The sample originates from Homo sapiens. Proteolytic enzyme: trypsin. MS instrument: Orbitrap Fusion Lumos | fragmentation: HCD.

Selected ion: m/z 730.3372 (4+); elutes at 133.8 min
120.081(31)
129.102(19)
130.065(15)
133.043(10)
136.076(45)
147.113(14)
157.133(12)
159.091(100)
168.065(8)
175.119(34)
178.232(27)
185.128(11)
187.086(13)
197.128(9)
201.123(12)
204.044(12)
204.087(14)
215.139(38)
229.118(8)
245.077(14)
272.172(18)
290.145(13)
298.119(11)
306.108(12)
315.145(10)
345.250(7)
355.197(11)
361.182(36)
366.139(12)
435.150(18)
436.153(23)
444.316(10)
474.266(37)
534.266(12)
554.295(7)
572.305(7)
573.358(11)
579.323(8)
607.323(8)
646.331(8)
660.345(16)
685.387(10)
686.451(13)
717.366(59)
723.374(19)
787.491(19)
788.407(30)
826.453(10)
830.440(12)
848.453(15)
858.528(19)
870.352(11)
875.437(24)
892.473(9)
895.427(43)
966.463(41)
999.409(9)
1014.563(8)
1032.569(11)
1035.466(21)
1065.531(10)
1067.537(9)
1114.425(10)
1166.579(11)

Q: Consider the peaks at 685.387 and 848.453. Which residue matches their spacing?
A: The gap comes to 163.066. The residue that fits is tyrosine (Y), residue mass 163.063.

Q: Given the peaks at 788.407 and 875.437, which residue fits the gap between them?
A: The two peaks differ by 87.030; this matches serine (S), residue mass 87.032.

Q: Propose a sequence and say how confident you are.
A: LATTGQLYLAWQAGM[Oxidation]DM[Oxidation]C[Carbamidomethyl]SAGWLADR
Probability: 98%

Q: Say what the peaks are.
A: 133.043 [imm. C(cam)], 136.076 [imm. Y], 157.133 [a2], 159.091 [imm. W], 175.119 [y1], 185.128 [b2], 290.145 [y2], 315.145 [int(WQ)], 361.182 [y3], 474.266 [y4], 534.266 [int(YLAW)], 554.295 [b6-H2O], 572.305 [b6], 660.345 [y5], 685.387 [b7], 717.366 [y6], 788.407 [y7], 830.440 [b8-H2O], 848.453 [b8], 875.437 [y8], 1014.563 [b10-H2O], 1032.569 [b10], 1035.466 [y9]

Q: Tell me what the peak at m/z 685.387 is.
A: Ion b7 is the peak at m/z 685.387: the first 7 residues (LATTGQL), charge 1+.

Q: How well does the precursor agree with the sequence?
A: The deviation from the calculated m/z of 730.3372 is 0.0 ppm.

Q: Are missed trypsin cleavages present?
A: Missed sites: 0.

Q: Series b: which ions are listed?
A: b2, b6, b7, b8 and b10.